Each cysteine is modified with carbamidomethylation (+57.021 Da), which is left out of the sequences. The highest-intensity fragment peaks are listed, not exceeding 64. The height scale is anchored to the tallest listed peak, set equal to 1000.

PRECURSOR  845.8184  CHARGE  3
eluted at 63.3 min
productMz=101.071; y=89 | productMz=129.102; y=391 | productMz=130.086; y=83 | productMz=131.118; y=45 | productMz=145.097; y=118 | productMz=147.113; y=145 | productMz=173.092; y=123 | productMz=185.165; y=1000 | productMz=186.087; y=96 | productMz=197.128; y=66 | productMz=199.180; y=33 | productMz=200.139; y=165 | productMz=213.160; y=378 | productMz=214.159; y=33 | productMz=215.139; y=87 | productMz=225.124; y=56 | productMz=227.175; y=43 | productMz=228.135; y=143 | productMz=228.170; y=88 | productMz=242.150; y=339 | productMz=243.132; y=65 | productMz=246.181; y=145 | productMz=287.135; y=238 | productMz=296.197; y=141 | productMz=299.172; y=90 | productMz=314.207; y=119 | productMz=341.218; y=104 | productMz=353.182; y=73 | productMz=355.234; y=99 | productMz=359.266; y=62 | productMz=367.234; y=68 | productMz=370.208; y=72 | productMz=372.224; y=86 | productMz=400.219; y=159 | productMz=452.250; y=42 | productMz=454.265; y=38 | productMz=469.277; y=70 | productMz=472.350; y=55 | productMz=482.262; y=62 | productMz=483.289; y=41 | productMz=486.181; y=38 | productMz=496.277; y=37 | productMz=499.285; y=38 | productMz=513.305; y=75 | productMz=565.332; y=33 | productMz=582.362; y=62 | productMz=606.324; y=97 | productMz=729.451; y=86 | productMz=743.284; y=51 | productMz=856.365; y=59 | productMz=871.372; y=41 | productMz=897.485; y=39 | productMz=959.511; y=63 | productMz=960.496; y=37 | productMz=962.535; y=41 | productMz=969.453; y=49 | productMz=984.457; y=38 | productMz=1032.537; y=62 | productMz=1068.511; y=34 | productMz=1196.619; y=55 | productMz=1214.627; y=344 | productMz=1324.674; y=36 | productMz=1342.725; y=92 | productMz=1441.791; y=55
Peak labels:
| m/z | ion |
|---|---|
| 147.113 | y1 +K |
| 246.181 | y2 +V |
| 359.266 | y3 +L |
| 472.350 | y4 +L |
| 729.451 | y6 +QE |
| 959.511 | y8 +N[Deamidated]D |
| 1214.627 | y11 +PSA |
| 1342.725 | y12 +K |
| 1441.791 | y13 +V |
| 962.535 | y17 2+ |
| 213.160 | b2 +VI |
| 314.207 | b3 +T |
| 499.285 | b5 +AN |
| 129.102 | y1-H2O |
| 130.086 | y1-NH3 |
| 228.170 | y2-H2O |
| 1196.619 | y11-H2O |
| 897.485 | y16-NH3 2+ |
| 296.197 | b3-H2O |
| 367.234 | b4-H2O |
| 482.262 | b5-NH3 |
| 185.165 | a2 |
| 145.097 | int(TA-CO) |
| 173.092 | int(TA) |
| 186.087 | int(AN) |
| 197.128 | int(IT-H2O) |
| 199.180 | int(IL-CO) |
| 200.139 | int(NI-CO) |
| 215.139 | int(IT) |
| 225.124 | int(EL-H2O) |
| 227.175 | int(IL) |
| 228.135 | int(NI) |
| 242.150 | int(LQ) |
| 243.132 | int(EL) |
| 287.135 | int(TAN) |
| 299.172 | int(ANI) |
| 341.218 | int(NIL) |
| 355.234 | int(ILQ) |
| 370.208 | int(QLQ) |
| 400.219 | int(ITAN) |
| 469.277 | int(NILQ) |
| 483.289 | int(LQLQ) |
| 486.181 | int(PSAN[Deamidated]D) |
| 101.071 | imm. Q |
Candidate: VITANILQLQVKPSAN[Deamidated]DQELLVK
Probability: 95%
Other candidates: none
PTMs: deamidation on N16; Molecular formula: C113H195N29O36; Theoretical neutral mass: 2534.4320 Da; Explained intensity: 85%; Cleavages seen: 13 of 22; Protein match: BPI fold-containing family B member 1 (BPIFB1, Q8TDL5); Position in protein: 89-111; Measured neutral mass: 2534.433 Da; Order not shown by the fragments: V1-I2, A4-N5, L7-Q10, P13-A15, N16-D17, Q18-E19

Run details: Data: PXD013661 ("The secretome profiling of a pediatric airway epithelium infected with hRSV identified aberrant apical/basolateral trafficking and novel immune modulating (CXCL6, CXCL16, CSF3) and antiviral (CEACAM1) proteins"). Sample organism: Homo sapiens. Proteins were digested with trypsin. MS/MS on Q Exactive, fragmentation by HCD.